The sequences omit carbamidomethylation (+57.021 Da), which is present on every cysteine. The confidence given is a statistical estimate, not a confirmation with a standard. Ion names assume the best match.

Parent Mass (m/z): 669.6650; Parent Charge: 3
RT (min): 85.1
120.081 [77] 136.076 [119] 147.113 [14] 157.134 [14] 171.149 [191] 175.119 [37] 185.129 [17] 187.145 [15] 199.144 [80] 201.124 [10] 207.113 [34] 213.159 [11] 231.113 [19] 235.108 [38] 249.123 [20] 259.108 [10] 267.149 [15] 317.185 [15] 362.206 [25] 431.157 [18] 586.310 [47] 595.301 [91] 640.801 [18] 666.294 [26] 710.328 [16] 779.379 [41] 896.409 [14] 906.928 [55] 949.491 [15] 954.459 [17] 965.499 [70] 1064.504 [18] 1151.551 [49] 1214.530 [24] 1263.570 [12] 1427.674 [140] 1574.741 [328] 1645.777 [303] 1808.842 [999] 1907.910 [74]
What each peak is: [(120.081, "imm(F)"), (136.076, "imm(Y)"), (171.149, "a2"), (175.119, "y1"), (199.144, "b2"), (207.113, "internal YA-28"), (235.108, "internal YA"), (362.206, "b3"), (595.301, "y4"), (640.801, "y10(2+)"), (710.328, "y5"), (896.409, "y14-17(2+)"), (954.459, "y15(2+)"), (965.499, "y7"), (1263.570, "y10-17"), (1427.674, "y11"), (1574.741, "y12"), (1645.777, "y13"), (1808.842, "y14"), (1907.910, "y15")]
Top hit: VVYAFFEADRVDCLFR (confident, 99%)
Molecular formula: C93H135N23O25S
Share of listed intensity explained: 86%
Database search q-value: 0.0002
Protein: Pyruvate kinase (Pykl2, Q9VQH0)
Residues: 512-527
Measured neutral mass: 2005.973 Da
Order not shown by the fragments: E7-D9, R10-V11, C13-F15

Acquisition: Biological source: Drosophila melanogaster. Sample details: strain: w1118; material: sperm from seminal vesicles; time: 7 days old; medium: cornmeal medium. Proteins were subjected to digestion with trypsin. For these measurements the instrument was Q Exactive.